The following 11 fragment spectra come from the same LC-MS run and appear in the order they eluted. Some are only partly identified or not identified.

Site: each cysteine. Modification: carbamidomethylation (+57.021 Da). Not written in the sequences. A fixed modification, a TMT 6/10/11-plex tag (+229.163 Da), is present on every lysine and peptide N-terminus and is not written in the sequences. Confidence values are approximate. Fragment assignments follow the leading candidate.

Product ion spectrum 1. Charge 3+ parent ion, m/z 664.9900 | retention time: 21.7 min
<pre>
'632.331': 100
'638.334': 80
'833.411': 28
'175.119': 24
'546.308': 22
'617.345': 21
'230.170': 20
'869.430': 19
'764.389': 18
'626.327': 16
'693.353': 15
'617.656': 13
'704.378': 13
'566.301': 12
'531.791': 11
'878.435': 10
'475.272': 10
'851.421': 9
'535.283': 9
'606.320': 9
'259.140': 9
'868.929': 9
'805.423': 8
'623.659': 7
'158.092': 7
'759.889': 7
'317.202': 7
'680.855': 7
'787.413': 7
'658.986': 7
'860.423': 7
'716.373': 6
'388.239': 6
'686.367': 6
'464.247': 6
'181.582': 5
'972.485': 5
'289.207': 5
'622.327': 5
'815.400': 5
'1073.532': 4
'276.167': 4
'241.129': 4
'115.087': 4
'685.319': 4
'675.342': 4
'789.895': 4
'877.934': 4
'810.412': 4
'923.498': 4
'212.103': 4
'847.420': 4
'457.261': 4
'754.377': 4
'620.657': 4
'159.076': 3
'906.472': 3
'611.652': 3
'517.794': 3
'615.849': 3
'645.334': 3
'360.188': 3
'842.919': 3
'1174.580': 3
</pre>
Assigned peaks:
175.12 → y1
276.17 → y2
464.25 → y4
535.28 → y5
606.32 → y6
693.35 → y7
764.39 → y8
317.20 → b1
388.24 → b2
475.27 → b3
546.31 → b4
617.35 → b5
704.38 → b6
805.42 → b7
906.47 → b8
531.79 → b9++
158.09 → y1-NH3
259.14 → y2-NH3
360.19 → y3-NH3
675.34 → y7-H2O
833.41 → y9-H3PO4
754.38 → y16-H3PO4++
789.90 → y17-H3PO4++
457.26 → b3-H2O
686.37 → b6-H2O
787.41 → b7-H2O
566.30 → b10-H3PO4++
645.33 → b12-H3PO4++
685.32 → b12-H2O++
680.86 → b13-H3PO4++
716.37 → b14-H3PO4++
759.89 → b15-H3PO4++
810.41 → b16-H3PO4++
289.21 → a1
632.33 → precursor-H3PO4+++
658.99 → precursor-H2O+++
159.08 → int. AS
230.17 → cleaved tag
Assignment: SASAASTTRS[Phospho]ASAASTTR, very strong, 98%
Elemental formula: C72[13C]4H135N25[15N]O34P | Calculated monoisotopic mass: 1991.9476 Da | Explained intensity: 65% | Bonds covered: 16 of 17 | Species: Plasmodium falciparum

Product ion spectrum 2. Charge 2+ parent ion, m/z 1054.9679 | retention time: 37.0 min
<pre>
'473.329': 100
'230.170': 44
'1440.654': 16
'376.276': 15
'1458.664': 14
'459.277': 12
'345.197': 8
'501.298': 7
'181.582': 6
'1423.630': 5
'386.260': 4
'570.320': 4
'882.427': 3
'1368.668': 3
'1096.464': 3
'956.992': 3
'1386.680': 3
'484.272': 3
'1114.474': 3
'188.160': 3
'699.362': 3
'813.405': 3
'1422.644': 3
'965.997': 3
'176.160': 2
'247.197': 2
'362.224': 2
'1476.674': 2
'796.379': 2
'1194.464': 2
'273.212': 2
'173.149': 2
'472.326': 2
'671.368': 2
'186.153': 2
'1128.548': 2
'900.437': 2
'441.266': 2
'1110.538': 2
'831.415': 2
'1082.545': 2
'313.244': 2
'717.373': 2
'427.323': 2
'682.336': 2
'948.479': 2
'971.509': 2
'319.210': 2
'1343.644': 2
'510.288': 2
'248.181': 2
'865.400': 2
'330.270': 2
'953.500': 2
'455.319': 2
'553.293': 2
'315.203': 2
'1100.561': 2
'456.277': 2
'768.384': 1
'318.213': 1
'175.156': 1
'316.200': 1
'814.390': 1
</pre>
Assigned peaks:
376.28 → y1
473.33 → y2
345.20 → b1
501.30 → b2
717.37 → b4
831.42 → b5
455.32 → y2-H2O
865.40 → y5-H2O
484.27 → b2-NH3
570.32 → b3-H2O
699.36 → b4-H2O
813.41 → b5-H2O
814.39 → b5-NH3
900.44 → b6-H3PO4
1128.55 → b8-H3PO4
230.17 → cleaved tag
Assignment: DRSENS[Phospho]VENT[Phospho]DPK, very strong, 99%
Elemental formula: C74[13C]8H137N21[15N]2O37P2 | Calculated monoisotopic mass: 2107.9230 Da | Explained intensity: 58% | Bonds covered: 6 of 12 | Species: Plasmodium falciparum

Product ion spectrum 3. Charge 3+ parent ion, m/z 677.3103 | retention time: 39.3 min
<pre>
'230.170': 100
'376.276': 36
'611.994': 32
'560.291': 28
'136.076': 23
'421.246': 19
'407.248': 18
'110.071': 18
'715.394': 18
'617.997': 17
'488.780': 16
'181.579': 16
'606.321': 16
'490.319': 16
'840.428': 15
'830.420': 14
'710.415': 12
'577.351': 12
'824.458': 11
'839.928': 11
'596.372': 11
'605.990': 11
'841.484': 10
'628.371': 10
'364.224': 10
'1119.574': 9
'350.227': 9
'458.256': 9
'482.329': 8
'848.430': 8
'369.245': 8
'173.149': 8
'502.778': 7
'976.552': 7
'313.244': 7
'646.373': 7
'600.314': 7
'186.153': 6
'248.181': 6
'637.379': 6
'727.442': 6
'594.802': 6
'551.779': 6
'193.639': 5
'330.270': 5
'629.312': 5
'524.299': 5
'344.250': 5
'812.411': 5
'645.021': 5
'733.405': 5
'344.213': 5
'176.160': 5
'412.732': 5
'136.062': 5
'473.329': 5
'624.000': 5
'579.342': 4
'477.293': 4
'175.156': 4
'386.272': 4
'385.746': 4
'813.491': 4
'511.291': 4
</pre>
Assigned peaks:
376.28 → y1
490.32 → y2
577.35 → y3
386.27 → b1
193.64 → b1++
727.44 → b4
364.22 → b4++
841.48 → b5
421.25 → b5++
502.78 → b6++
1119.57 → b7
560.29 → b7++
646.37 → y4-H3PO4
482.33 → b2-NH3
596.37 → b3-NH3
710.42 → b4-NH3
824.46 → b5-NH3
412.73 → b5-NH3++
551.78 → b7-NH3++
594.80 → b8-H3PO4++
813.49 → a5
136.08 → Y immonium
230.17 → cleaved tag
Assignment: RINNNYDS[Phospho]S[Phospho]SNK, strong, 90% / RINNNYDS[Phospho]SS[Phospho]NK, very weak, 10%
These differ only in where the modification sits.
Elemental formula: C72[13C]8H132N22[15N]2O33P2 | Calculated monoisotopic mass: 2028.9073 Da | Explained intensity: 49% | Bonds covered: 8 of 11 | Species: Plasmodium falciparum

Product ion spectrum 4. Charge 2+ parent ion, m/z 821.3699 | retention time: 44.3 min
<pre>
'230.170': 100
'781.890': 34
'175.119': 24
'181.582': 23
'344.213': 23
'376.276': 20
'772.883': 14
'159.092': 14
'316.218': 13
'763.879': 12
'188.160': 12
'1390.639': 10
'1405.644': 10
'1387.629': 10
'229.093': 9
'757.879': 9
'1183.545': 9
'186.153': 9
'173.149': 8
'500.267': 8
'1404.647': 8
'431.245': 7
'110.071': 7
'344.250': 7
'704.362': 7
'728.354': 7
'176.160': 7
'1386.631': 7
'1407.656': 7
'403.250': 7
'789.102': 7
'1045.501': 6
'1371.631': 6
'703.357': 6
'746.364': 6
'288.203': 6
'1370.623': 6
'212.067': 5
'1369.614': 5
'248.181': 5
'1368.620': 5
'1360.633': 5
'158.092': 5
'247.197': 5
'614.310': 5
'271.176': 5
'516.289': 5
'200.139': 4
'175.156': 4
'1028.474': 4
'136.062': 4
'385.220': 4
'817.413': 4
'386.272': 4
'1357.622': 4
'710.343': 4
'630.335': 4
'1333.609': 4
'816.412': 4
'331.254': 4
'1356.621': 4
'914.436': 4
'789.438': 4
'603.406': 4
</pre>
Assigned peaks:
175.12 → y1
288.20 → y2
516.29 → y4
630.34 → y5
816.41 → y6
344.21 → b1
431.25 → b2
158.09 → y1-NH3
271.18 → y2-NH3
385.22 → y3-NH3
500.27 → b3-H3PO4
614.31 → b4-H3PO4
728.35 → b5-H3PO4
914.44 → b6-H3PO4
1028.47 → b7-H3PO4
316.22 → a1
403.25 → a2
159.09 → W immonium
230.17 → cleaved tag
Assignment: NSS[Phospho]NNWNNNIR, very strong, 98%
Elemental formula: C61[13C]4H102N22[15N]O25P | Calculated monoisotopic mass: 1640.7259 Da | Explained intensity: 41% | Bonds covered: 7 of 10 | Species: Plasmodium falciparum

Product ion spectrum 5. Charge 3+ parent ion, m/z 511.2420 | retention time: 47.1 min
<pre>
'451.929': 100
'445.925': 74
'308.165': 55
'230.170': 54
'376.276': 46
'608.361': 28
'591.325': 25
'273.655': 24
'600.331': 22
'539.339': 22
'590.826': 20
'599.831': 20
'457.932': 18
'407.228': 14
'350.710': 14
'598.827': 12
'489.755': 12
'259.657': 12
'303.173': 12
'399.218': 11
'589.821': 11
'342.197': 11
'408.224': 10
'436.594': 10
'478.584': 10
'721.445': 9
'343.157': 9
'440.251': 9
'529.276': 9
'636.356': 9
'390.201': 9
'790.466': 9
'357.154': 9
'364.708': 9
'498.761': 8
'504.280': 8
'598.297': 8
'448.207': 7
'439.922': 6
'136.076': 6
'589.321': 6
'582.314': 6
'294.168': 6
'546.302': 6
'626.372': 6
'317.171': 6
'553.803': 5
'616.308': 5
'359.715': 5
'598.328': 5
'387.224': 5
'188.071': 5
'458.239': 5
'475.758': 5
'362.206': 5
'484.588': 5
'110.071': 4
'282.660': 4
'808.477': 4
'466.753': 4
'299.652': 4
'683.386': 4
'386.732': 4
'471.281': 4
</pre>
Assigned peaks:
376.28 → y1
539.34 → y2
390.20 → b1
546.30 → b2
273.66 → b2++
357.15 → b3++
608.36 → y3-H3PO4
721.45 → y4-H3PO4
529.28 → b2-NH3
308.17 → b3-H3PO4++
364.71 → b4-H3PO4++
448.21 → b5-H3PO4++
362.21 → a1
478.58 → precursor-H3PO4+++
136.08 → Y immonium
230.17 → cleaved tag
Assignment: CRS[Phospho]LS[Phospho]YK, very strong, 98%
Elemental formula: C54[13C]8H106N14[15N]2O22P2S | Calculated monoisotopic mass: 1530.7073 Da | Explained intensity: 34% | Bonds covered: 5 of 6 | Species: Plasmodium falciparum

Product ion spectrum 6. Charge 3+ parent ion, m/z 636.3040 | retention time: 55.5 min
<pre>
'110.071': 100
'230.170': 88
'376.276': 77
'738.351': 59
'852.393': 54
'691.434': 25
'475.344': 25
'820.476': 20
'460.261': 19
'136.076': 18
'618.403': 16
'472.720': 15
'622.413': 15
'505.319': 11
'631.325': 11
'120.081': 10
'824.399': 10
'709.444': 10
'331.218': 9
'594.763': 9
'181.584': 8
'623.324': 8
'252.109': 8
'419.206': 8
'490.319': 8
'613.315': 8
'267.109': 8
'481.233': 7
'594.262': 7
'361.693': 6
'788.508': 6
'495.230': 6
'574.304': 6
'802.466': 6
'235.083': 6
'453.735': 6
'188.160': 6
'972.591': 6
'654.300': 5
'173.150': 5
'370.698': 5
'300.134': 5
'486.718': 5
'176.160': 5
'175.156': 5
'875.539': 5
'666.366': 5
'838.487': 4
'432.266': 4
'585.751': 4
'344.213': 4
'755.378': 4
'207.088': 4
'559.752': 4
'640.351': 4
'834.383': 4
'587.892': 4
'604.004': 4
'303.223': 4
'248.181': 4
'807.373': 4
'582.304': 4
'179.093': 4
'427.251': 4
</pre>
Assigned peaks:
376.28 → y1
475.34 → y2
622.41 → y3
331.22 → b1
460.26 → b2
623.32 → b3
738.35 → b4
852.39 → b5
495.23 → b6++
559.75 → b7++
691.43 → y4-H3PO4
820.48 → y5-H3PO4
834.38 → b5-H2O
486.72 → b6-NH3++
594.26 → b8-H3PO4++
303.22 → a1
432.27 → a2
824.40 → a5
252.11 → int. NH
267.11 → int. HE
110.07 → H immonium
120.08 → F immonium
136.08 → Y immonium
230.17 → cleaved tag
594.76 → b8-H3PO4++ isotope
Assignment: TEYDNHES[Phospho]FVK, very strong, 99%
Elemental formula: C76[13C]8H126N17[15N]2O29P | Calculated monoisotopic mass: 1905.8916 Da | Explained intensity: 71% | Bonds covered: 10 of 10 | Species: Plasmodium falciparum

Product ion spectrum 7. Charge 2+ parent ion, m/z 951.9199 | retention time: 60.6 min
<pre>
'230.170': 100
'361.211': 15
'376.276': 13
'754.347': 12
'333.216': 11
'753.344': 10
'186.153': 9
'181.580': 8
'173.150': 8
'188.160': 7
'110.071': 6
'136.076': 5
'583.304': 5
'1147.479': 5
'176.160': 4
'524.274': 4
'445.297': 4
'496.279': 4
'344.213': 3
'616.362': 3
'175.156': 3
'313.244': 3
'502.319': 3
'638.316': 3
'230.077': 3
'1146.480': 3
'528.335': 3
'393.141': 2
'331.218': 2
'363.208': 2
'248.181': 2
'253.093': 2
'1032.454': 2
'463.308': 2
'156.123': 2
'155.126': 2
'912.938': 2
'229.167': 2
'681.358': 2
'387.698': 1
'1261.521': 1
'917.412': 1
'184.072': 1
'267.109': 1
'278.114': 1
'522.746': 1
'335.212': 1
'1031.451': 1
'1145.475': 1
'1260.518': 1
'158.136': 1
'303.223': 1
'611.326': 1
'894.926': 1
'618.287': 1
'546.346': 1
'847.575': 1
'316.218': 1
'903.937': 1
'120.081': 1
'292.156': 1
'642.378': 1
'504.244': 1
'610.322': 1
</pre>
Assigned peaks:
376.28 → y1
463.31 → y2
361.21 → b1
524.27 → b2
638.32 → b3
753.34 → b4
1145.48 → b7
445.30 → y2-H2O
546.35 → y3-H3PO4
333.22 → a1
496.28 → a2
610.32 → a3
393.14 → int. YND
136.08 → Y immonium
230.17 → cleaved tag
Assignment: MYNDYNDNT[Phospho]SK, weak, 60% / MYNDYNDNTS[Phospho]K, very weak, 30%
These differ only in where the modification sits.
Species: Plasmodium falciparum

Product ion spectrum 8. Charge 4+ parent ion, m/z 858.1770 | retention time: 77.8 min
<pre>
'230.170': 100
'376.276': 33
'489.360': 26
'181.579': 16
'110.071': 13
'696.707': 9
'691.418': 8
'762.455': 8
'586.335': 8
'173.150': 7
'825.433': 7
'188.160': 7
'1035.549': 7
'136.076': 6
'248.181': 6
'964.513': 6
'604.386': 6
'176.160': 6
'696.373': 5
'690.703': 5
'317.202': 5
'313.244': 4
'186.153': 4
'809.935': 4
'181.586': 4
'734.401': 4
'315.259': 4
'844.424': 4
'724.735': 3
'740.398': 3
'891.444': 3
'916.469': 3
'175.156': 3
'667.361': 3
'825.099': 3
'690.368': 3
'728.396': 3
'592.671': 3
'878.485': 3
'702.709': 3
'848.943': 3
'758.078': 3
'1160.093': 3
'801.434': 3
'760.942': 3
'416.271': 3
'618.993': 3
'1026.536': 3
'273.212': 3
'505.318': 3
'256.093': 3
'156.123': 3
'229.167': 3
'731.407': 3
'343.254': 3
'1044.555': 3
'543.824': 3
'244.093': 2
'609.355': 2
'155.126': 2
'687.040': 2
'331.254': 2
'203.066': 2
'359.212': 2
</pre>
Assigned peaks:
376.28 → y1
489.36 → y2
604.39 → y3
691.42 → y4
762.46 → y5
964.51 → y7
1035.55 → y8
317.20 → b1
416.27 → b2
230.17 → cleaved tag
Assignment: SVENKS[Phospho]EKS[Phospho]DNESIASDASDIK, very weak, 35% / SVENKSEKS[Phospho]DNES[Phospho]IASDASDIK, very weak, 30% / SVENKS[Phospho]EKSDNES[Phospho]IASDASDIK, very weak, 20%
These differ only in where the modification sits.
Species: Plasmodium falciparum

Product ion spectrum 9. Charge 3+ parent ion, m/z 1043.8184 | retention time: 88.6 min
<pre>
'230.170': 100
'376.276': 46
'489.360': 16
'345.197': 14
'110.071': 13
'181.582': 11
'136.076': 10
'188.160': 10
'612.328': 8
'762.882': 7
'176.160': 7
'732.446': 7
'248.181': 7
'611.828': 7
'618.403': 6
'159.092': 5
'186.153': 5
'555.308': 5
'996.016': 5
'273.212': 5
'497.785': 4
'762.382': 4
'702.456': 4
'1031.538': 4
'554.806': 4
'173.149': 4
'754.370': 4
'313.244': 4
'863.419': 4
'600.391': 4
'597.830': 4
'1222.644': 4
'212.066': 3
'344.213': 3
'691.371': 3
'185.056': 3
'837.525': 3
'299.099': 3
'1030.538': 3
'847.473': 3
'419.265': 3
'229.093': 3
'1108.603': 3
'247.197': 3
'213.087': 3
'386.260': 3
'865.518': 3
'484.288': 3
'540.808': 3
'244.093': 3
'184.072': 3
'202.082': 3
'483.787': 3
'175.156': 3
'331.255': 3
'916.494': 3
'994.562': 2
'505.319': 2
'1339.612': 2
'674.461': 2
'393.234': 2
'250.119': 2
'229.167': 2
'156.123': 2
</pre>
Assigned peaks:
376.28 → y1
489.36 → y2
618.40 → y3
732.45 → y4
847.47 → y5
345.20 → b1
702.46 → b2
865.52 → b3
994.56 → b4
497.79 → b4++
1108.60 → b5
554.81 → b5++
1222.64 → b6
611.83 → b6++
762.38 → b8++
600.39 → y3-H2O
916.49 → y6-H3PO4
1030.54 → y7-H3PO4
674.46 → a2
837.53 → a3
136.08 → Y immonium
159.09 → W immonium
230.17 → cleaved tag
555.31 → b5++ isotope
612.33 → b6++ isotope
762.88 → b8++ isotope
Assignment: DKYENNWDSNNYNS[Phospho]DNEIK, strong, 90% / DKYENNWDS[Phospho]NNYNSDNEIK, very weak, 5%
These differ only in where the modification sits.
Elemental formula: C123[13C]12H201N31[15N]3O49P | Calculated monoisotopic mass: 3128.4333 Da | Explained intensity: 65% | Bonds covered: 12 of 18 | Species: Plasmodium falciparum

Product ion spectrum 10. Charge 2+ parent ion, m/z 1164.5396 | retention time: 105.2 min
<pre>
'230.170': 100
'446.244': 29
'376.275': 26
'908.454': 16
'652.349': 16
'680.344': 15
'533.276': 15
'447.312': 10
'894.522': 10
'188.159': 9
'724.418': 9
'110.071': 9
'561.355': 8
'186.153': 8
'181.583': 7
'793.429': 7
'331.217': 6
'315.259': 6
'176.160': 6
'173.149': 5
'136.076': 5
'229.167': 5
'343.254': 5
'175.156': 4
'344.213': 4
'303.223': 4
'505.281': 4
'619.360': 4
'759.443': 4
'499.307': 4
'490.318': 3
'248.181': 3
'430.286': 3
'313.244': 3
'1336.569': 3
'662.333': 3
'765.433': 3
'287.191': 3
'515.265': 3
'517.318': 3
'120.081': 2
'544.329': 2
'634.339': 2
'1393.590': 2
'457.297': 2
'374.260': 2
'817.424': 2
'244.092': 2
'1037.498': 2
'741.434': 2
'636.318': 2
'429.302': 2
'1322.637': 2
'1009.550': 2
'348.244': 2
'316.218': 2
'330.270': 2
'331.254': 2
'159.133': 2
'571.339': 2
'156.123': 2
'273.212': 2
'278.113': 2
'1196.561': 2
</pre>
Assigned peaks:
376.28 → y1
447.31 → y2
561.36 → y3
724.42 → y4
894.52 → y6
1009.55 → y7
331.22 → b1
446.24 → b2
533.28 → b3
680.34 → b4
793.43 → b5
908.45 → b6
1037.50 → b7
429.30 → y2-H2O
430.29 → y2-NH3
544.33 → y3-NH3
1322.64 → y10-H3PO4
515.27 → b3-H2O
662.33 → b4-H2O
1336.57 → b10-H3PO4
1393.59 → b11-H3PO4
303.22 → a1
505.28 → a3
652.35 → a4
765.43 → a5
278.11 → int. YN
120.08 → F immonium
136.08 → Y immonium
230.17 → cleaved tag
Assignment: TDSFIDES[Phospho]DDGIYNAK, very strong, 99%
Elemental formula: C92[13C]8H153N20[15N]2O39P | Calculated monoisotopic mass: 2327.0612 Da | Explained intensity: 71% | Bonds covered: 13 of 15 | Species: Plasmodium falciparum

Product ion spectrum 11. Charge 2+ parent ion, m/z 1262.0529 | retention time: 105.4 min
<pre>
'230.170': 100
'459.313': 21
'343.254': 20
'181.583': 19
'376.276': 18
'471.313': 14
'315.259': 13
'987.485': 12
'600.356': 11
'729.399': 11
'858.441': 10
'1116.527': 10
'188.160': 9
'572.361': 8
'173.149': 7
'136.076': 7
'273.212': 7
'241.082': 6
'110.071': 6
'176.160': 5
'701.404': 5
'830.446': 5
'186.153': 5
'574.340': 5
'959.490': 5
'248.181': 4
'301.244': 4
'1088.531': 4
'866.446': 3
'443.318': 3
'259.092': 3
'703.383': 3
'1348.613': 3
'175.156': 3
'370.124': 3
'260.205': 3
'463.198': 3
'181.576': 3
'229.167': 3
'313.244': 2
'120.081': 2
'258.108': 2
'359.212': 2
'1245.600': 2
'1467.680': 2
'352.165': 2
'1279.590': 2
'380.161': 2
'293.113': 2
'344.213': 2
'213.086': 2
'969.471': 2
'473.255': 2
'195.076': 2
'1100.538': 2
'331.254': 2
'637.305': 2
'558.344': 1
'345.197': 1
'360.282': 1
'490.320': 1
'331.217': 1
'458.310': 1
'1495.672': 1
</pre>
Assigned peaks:
376.28 → y1
343.25 → b1
471.31 → b2
600.36 → b3
729.40 → b4
858.44 → b5
987.49 → b6
1116.53 → b7
1279.59 → b8
459.31 → y2-CH4SO
574.34 → y3-CH4SO
703.38 → y4-CH4SO
866.45 → y5-CH4SO
969.47 → b6-H2O
1348.61 → b9-H3PO4
1495.67 → b10-H3PO4
315.26 → a1
443.32 → a2
572.36 → a3
701.40 → a4
830.45 → a5
959.49 → a6
1088.53 → a7
120.08 → F immonium
136.08 → Y immonium
230.17 → cleaved tag
Assignment: LQEEEEEYS[Phospho]FYEDM[Oxidation]K, weak, 60% / LQEEEEEYSFY[Phospho]EDM[Oxidation]K, very weak, 35%
These differ only in where the modification sits.
Species: Plasmodium falciparum

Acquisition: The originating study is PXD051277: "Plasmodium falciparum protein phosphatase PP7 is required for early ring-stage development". This sample is of Plasmodium falciparum 3D7 origin. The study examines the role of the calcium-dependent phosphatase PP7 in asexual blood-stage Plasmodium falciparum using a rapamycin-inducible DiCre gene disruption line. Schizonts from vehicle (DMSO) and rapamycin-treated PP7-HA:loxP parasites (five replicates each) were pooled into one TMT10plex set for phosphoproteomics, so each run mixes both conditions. Saponin-lysed schizont pellets, urea lysis, LysC/trypsin digestion, TMT10plex labelling and pooling, SMOAC (TiO2 then Fe-NTA) phosphopeptide enrichment, basic reversed-phase fractionation; Orbitrap Eclipse with HCD MS2 or SPS-MS3 acquisition. Conditions of this sample: strain: 3D7 DiCre PP7-HA:loxP; material: schizonts (saponin-lysed parasite pellet); medium: RPMI 1640 with Albumax II in human erythrocytes; extract: SMOAC phosphopeptide enrichment, basic reversed-phase fractionation; tmt channels: vehicle (DMSO) vs rapamycin-induced PP7 disruption, 5 each; fraction: fraction 4. The protein sample was treated with trypsin for digestion. Acquired on Orbitrap Eclipse with HCD.